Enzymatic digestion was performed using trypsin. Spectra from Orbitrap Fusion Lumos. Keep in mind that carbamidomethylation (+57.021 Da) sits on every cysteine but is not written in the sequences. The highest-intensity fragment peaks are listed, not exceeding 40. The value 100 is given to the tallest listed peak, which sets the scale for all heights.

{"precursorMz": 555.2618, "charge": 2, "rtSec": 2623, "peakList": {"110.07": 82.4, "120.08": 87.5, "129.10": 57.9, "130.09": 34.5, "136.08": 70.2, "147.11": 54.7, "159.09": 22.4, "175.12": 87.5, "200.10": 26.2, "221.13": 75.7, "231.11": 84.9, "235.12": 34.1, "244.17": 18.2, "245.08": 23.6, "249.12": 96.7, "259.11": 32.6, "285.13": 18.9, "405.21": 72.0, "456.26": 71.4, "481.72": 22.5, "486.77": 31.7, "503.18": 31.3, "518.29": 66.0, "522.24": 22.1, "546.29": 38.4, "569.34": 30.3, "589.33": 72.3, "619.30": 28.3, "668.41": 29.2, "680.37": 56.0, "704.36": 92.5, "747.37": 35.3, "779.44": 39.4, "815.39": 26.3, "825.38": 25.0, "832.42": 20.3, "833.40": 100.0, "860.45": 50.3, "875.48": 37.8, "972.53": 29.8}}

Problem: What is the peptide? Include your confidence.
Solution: EFEDALTER (confidence 0.99)

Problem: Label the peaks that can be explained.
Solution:
175.12 → y1
405.21 → y3
518.29 → y4
589.33 → y5
704.36 → y6
833.40 → y7
815.39 → y7-H2O
259.11 → b2-H2O
503.18 → b4-H2O
249.12 → a2
120.08 → F immonium

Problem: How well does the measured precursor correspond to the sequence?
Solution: Error +4.8 ppm vs. calculated m/z 555.2591.

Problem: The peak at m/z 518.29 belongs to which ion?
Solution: The peak at m/z 518.29 is assigned to y4, which represents the last 4 residues (LTER), charge 1+.

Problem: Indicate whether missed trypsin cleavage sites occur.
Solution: No.

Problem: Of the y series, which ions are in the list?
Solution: y1, y3, y4, y5, y6 and y7.